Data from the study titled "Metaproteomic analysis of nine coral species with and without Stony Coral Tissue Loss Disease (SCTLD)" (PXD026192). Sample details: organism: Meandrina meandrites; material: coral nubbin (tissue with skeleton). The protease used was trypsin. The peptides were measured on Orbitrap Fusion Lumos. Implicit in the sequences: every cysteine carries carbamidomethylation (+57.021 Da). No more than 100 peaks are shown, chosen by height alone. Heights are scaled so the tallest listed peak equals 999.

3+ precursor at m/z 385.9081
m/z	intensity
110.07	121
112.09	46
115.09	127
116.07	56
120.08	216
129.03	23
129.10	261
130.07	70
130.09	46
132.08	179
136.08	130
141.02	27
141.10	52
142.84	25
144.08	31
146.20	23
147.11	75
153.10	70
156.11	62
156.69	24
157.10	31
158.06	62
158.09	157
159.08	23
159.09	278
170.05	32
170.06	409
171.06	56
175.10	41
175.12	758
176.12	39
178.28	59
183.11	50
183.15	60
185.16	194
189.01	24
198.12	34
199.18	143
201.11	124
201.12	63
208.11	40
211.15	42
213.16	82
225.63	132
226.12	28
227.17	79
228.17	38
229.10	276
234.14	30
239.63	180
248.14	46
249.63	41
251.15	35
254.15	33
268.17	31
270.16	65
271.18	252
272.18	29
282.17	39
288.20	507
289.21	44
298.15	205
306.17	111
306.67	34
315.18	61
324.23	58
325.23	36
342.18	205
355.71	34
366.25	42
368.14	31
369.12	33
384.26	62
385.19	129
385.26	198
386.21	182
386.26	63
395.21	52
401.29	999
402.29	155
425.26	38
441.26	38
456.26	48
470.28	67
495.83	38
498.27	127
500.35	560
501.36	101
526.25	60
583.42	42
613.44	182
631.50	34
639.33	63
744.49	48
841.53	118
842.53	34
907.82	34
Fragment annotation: 175.12 y1 | 288.20 y2 | 401.29 y3 | 500.35 y4 | 613.44 y5 | 744.49 y6 | 841.53 y7 | 315.18 b2 | 158.09 b2²⁺ | 271.18 y2-NH3 | 384.26 y3-NH3 | 298.15 b2-NH3 | 395.21 b3-NH3 | 639.33 b5-NH3 | 185.16 internal LV-CO | 199.18 internal IL-CO | 201.11 internal PM-CO | 213.16 internal LV | 227.17 internal IL | 229.10 internal PM | 342.18 internal PML | 441.26 internal PMLV | 470.28 internal KPML | 112.09 immonium R-NH3 | 159.09 immonium W | 176.12 y1 13C | 289.21 y2 13C | 402.29 y3 13C | 501.36 y4 13C | 842.53 y7 13C
First choice: WKPMLVILR
Est. probability: 99%
Mods: none
Chemical formula: C56H94N14O10S
Theoretical neutral mass: 1154.6998 Da
Matched intensity: 56%
Bond coverage: 7 of 8
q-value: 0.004
Termini: one end was not made by the enzyme
Stretches of unproven order: W1-K2